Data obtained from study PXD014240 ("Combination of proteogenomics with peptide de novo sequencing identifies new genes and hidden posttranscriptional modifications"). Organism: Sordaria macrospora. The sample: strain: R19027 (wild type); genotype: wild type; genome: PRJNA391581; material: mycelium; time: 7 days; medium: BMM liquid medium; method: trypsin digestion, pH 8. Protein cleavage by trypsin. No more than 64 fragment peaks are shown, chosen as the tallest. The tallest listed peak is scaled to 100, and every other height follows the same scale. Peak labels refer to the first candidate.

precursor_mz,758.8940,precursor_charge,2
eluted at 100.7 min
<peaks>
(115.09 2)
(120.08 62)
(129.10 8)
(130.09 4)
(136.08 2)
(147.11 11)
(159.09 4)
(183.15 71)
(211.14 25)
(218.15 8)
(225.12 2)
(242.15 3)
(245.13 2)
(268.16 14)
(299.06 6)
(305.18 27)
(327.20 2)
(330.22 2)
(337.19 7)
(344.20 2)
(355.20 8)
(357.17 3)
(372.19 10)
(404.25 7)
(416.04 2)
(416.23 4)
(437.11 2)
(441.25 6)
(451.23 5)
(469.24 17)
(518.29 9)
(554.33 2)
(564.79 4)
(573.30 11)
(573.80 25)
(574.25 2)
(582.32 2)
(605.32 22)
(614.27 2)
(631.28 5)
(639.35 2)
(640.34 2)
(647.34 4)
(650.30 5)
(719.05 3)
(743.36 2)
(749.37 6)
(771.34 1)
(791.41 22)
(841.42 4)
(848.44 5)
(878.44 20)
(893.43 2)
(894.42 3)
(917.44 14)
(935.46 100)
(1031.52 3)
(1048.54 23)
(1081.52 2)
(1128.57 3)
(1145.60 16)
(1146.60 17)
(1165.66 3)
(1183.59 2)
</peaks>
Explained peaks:
147.11,y1 +K
218.15,y2 +A
305.18,y3 +S
404.25,y4 +V
518.29,y5 +N
605.32,y6 +S
791.41,y7 +W
878.44,y8 +S
935.46,y9 +G
1048.54,y10 +L
1145.60,y11 +P
573.30,y11(2+)
225.12,b2 +[-17.0265]-QL
372.19,b3 +F
469.24,b4 +P
582.32,b5 +L
639.35,b6 +G
129.10,y1-H2O
130.09,y1-NH3
917.44,y9-H2O
1031.52,y10-NH3
1128.57,y11-NH3
451.23,b4-H2O
344.20,a3
441.25,a4
554.33,a5
183.15,PL-CO internal
211.14,PL internal
245.13,FP internal
268.16,PLG internal
355.20,PLGS internal
120.08,Imm-F
159.09,Imm-W
1146.60,y11 M+1
Top hit: [-17.0265]-QLFPLGSWSNVSAK, very strong, 99%
PTMs: cyclisation to pyroglutamate on the N-terminus | Chemical formula: C71H105N17O20 | Monoisotopic mass: 1515.7722 Da | Precursor error: +0.8 ppm | Explained intensity: 83% | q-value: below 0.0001 | Protein's organism: Sordaria macrospora | Observed mass: 1515.773 Da | Residues whose order the peaks leave open: Q1-L2